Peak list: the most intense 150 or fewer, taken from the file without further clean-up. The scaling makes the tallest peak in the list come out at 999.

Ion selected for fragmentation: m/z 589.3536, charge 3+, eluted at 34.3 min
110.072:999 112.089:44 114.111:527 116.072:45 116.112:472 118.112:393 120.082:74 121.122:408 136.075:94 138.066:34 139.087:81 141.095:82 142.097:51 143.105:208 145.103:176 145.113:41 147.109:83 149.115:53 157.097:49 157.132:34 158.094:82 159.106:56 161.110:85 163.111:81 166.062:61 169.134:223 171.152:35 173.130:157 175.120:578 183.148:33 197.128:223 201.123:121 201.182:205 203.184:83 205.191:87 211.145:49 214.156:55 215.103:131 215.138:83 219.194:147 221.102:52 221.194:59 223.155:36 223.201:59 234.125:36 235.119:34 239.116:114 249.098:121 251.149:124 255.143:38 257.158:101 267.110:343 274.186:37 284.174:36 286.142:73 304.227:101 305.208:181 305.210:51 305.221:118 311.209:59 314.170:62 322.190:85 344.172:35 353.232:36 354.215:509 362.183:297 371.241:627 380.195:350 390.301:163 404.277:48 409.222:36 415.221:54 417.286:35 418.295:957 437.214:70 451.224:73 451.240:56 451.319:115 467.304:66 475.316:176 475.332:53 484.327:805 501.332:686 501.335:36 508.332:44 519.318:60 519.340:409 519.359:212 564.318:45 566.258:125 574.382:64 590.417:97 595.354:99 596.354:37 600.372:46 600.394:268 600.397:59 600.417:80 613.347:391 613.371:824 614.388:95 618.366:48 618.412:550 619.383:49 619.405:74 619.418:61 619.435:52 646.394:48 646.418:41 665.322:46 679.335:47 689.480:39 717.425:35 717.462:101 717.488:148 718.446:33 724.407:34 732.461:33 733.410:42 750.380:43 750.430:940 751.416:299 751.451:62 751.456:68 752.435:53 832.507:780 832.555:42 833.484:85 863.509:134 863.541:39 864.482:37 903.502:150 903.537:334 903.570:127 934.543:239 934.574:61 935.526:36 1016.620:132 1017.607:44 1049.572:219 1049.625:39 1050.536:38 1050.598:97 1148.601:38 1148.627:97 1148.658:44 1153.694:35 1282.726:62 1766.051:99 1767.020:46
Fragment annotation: 175.120 [y1 +R]; 274.186 [y2 +V]; 371.241 [y3 +P]; 484.327 [y4 +I]; 613.371 [y5 +E]; 750.430 [y6 +H]; 863.509 [y7 +L]; 934.543 [y8 +A]; 1049.572 [y9 +D]; 1148.627 [y10 +V]; 418.295 [b1 +[iTRAQ8plex]-I]; 519.340 [b2 +T]; 618.412 [b3 +V]; 717.488 [b4 +V]; 832.507 [b5 +D]; 903.537 [b6 +A]; 1016.620 [b7 +L]; 1153.694 [b8 +H]; 1282.726 [b9 +E]; 158.094 [y1-NH3]; 257.158 [y2-NH3]; 353.232 [y3-H2O]; 354.215 [y3-NH3]; 467.304 [y4-NH3]; 595.354 [y5-H2O]; 733.410 [y6-NH3]; 501.332 [b2-H2O]; 600.397 [b3-H2O]; 390.301 [a1]; 1766.051 [precursor]; 169.134 [internal-PV-CO]; 173.130 [internal-TV-CO]; 183.148 [internal-IP-CO]; 197.128 [internal-PV]; 201.123 [internal-TV]; 211.145 [internal-IP]; 215.103 [internal-VD]; 223.155 [internal-LH-CO]; 249.098 [internal-HE-H2O]; 251.149 [internal-LH]; 267.110 [internal-HE]; 314.170 [internal-VVD]; 362.183 [internal-LHE-H2O]; 380.195 [internal-LHE]; 415.221 [internal-TVVD]; 437.214 [internal-DALH]; 110.072 [Imm-H]; 305.210 [cleaved tag]; 114.111 [reporter]; 116.112 [reporter]; 118.112 [reporter]; 121.122 [reporter]; 596.354 [y5-H2O isotope]; 619.418 [b3 isotope]
Possible sequences:
- [iTRAQ8plex]-ITVVDALHEIPVR (prob. 0.99)
Modifications: an iTRAQ 8-plex tag on the N-terminus
Chemical formula: C73[13C]7H136N21[15N]O22
Explained intensity: 67%
From protein: Insulin like growth factor binding protein 7 (IGFBP7, A0ABI7VZ35)
Position in protein: 263-275
Observed mass: 1765.039 Da
Residues whose order the peaks leave open: none

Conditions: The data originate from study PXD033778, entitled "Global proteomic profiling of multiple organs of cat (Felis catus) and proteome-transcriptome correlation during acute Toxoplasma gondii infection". Sample: Felis catus. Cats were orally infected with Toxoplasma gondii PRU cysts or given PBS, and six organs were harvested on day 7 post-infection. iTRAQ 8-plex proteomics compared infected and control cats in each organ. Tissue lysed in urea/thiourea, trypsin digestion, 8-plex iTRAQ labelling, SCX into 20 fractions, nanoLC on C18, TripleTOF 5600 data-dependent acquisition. Conditions of this sample: time: 7 days post-infection. For digestion, trypsin was used. What were the spectra measured on? TripleTOF 5600.